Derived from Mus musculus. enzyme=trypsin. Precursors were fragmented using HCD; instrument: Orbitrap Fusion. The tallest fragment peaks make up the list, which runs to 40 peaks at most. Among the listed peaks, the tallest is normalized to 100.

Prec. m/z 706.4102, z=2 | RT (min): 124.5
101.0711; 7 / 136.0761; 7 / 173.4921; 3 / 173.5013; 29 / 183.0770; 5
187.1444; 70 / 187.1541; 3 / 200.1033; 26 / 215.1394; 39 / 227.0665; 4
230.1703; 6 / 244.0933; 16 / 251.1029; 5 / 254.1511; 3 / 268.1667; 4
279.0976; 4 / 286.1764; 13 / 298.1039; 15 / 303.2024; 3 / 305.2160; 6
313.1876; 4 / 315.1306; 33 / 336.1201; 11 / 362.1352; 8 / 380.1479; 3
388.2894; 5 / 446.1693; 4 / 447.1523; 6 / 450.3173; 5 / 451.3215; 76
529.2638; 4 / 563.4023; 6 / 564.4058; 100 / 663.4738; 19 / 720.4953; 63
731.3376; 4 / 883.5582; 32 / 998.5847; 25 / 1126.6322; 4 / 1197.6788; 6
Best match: TIAQDYGVLK[TMTpro]
Confidence in the match: almost certain, 99%
Modifications: a TMTpro tag on K10; Molecular formula: C58[13C]7H107N13[15N]2O19; Monoisotopic mass: 1410.8043 Da; Error: +1.1 ppm; Backbone bonds with an ion: 8 of 9; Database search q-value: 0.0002; Protein match: Peroxiredoxin-1 (Prdx1, P35700); Protein's organism: Mus musculus; Precursor neutral mass: 1410.806 Da; Order taken from the database: T1-I2
Ion assignments:
451.3215,y_1 +K[TMTpro]
564.4058,y_2 +L
663.4738,y_3 +V
720.4953,y_4 +G
883.5582,y_5 +Y
998.5847,y_6 +D
1197.6788,y_8 +AQ
215.1394,b_2 +TI
286.1764,b_3 +A
529.2638,b_5 +QD
268.1667,b_3-H2O
731.3376,b_7-H2O
187.1444,a_2
200.1033,int(AQ)
244.0933,int(QD)
251.1029,int(DY-CO)
279.0976,int(DY)
313.1876,int(IAQ)
315.1306,int(AQD)
336.1201,int(DYG)
101.0711,imm(Q)
136.0761,imm(Y)
305.2160,intact tag